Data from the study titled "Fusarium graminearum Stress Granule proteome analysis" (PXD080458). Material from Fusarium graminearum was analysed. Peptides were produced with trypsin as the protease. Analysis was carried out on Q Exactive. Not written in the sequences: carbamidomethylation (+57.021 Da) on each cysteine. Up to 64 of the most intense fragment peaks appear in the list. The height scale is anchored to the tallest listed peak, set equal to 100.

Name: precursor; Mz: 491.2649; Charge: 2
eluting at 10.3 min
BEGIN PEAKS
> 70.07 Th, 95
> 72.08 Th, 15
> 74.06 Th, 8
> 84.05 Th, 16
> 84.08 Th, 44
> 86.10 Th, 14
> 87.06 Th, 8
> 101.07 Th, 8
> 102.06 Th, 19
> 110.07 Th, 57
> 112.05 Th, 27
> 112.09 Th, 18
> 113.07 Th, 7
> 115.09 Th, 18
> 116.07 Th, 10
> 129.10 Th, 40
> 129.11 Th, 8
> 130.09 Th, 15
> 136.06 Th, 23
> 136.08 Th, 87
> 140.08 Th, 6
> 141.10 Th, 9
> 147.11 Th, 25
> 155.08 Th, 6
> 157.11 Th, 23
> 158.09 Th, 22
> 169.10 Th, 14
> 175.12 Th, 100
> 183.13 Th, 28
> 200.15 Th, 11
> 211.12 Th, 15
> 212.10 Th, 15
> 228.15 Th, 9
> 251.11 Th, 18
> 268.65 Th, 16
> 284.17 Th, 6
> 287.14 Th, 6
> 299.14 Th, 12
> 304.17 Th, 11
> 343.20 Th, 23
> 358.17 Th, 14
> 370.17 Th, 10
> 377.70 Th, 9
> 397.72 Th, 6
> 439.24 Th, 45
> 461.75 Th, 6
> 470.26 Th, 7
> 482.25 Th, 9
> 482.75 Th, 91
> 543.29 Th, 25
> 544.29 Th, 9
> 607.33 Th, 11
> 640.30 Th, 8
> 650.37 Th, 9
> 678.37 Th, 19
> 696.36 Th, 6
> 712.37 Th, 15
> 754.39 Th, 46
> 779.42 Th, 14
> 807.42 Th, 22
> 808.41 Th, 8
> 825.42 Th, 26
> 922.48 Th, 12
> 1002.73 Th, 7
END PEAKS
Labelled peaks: y1 +R at 175.12, y5 at 543.29, y7 +PN at 754.39, y7++ at 377.70, y8 +A at 825.42, b2 +RA at 228.15, b4 +PN at 439.24, b5++ +P at 268.65, b6 +A at 607.33, b6++ at 304.17, b7 +A at 678.37, b8 +E at 807.42, y1-H2O at 157.11, y1-NH3 at 158.09, y2-NH3 at 287.14, y3-NH3 at 358.17, y6-NH3 at 640.30, y8-NH3 at 808.41, b2-NH3 at 211.12, a1 at 129.11, a2 at 200.15, a7 at 650.37, a8 at 779.42, parent-H2O++ at 482.25, parent-NH3++ at 482.75, int(AP-CO) at 141.10, int(AP) at 169.10, int(PN) at 212.10, immonium P at 70.07, immonium E-H2O at 84.05, immonium N at 87.06, immonium E at 102.06, immonium R-NH3 at 112.09
Peptide candidates: {"RAPNPAAER": 0.99}
Modifications: none; Molecular formula: C40H68N16O13; Calculated monoisotopic mass: 980.5152 Da; Share of listed intensity explained: 57%; Cleavages seen: 7 of 8; Organism: Gibberella zeae; Observed mass: 980.515 Da